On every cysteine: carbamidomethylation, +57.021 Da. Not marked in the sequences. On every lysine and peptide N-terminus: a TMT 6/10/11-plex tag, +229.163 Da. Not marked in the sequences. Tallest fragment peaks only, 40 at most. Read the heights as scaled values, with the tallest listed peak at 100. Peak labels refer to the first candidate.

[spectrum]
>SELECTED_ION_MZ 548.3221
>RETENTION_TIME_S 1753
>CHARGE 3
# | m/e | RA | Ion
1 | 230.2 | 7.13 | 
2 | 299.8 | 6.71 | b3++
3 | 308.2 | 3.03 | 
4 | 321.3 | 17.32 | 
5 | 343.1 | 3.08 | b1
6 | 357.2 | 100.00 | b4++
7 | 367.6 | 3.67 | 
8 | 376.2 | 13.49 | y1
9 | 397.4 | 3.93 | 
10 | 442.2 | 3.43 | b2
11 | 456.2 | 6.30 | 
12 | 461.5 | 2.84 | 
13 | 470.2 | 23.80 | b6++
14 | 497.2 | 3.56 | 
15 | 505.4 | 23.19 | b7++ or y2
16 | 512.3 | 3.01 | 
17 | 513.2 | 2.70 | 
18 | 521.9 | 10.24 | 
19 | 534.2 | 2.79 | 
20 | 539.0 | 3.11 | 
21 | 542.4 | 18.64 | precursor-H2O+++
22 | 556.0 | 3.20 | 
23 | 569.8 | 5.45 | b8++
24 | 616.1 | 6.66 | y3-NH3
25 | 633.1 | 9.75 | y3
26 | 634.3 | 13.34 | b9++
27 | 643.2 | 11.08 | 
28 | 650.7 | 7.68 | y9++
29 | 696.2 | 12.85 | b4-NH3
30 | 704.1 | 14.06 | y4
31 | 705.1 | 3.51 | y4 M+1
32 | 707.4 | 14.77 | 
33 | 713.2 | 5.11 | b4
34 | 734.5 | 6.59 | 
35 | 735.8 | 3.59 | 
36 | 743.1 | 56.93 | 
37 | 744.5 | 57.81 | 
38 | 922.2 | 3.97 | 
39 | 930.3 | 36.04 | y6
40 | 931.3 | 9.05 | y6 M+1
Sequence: IVRDPEAQEK [confident]
Mods: only the fixed ones | Calculated monoisotopic mass: 1641.9456 Da | Precursor error: -0.7 ppm | Protein match: NACHT and WD repeat domain-containing protein 2 (Nwd2, Q6P5U7) | Species: Mus musculus | Observed mass: 1641.944 Da

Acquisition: The sample was obtained from Mus musculus. Proteolysis: trypsin. Acquired with CID fragmentation. The fragment scans are low resolution (about ±0.5 m/z).